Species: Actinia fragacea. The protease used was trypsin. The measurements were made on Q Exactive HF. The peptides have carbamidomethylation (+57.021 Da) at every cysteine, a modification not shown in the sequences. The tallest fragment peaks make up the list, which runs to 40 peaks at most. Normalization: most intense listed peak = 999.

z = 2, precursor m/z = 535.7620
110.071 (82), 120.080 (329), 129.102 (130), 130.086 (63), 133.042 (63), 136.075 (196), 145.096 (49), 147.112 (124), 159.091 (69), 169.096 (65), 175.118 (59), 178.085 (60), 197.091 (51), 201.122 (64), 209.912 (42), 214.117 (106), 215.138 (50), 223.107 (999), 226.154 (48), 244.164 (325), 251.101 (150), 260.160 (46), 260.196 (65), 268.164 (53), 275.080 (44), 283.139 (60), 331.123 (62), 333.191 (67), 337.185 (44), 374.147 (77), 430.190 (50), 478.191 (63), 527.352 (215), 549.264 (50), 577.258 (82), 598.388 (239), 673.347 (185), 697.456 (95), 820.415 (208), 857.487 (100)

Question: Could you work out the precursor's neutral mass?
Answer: Taking the proton mass 1.00728 off the m/z and then multiplying by 2 gives 1069.509 Da.

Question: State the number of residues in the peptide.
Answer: Number of residues: 9.

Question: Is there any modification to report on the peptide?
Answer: No, nothing to report.

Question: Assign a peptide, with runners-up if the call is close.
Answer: SYFSENVPK
Confidence in the match: firm, 99%
Could also be: none found

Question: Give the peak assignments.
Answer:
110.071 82 ?
120.080 329 immonium F
129.102 130 y1-H2O
130.086 63 y1-NH3
133.042 63 ?
136.075 196 immonium Y
145.096 49 ?
147.112 124 y1
159.091 69 ?
169.096 65 ?
175.118 59 ?
178.085 60 ?
197.091 51 ?
201.122 64 ?
209.912 42 ?
214.117 106 ?
215.138 50 ?
223.107 999 a2
226.154 48 y2-H2O
244.164 325 y2
251.101 150 b2
260.160 46 ?
260.196 65 ?
268.164 53 ?
275.080 44 ?
283.139 60 ?
331.123 62 int. SEN
333.191 67 ?
337.185 44 ?
374.147 77 ?
430.190 50 int. SENV
478.191 63 int. FSEN
527.352 215 ?
549.264 50 ?
577.258 82 ?
598.388 239 ?
673.347 185 y6
697.456 95 ?
820.415 208 y7
857.487 100 ?
Further peaks fit a co-eluting peptide: VNCVAPGIIK [z=2] - 214.117 = b2 | 260.196 = y2 | 374.147 = b3 | 527.352 = y5 | 598.388 = y6 | 697.456 = y7 | 857.487 = y8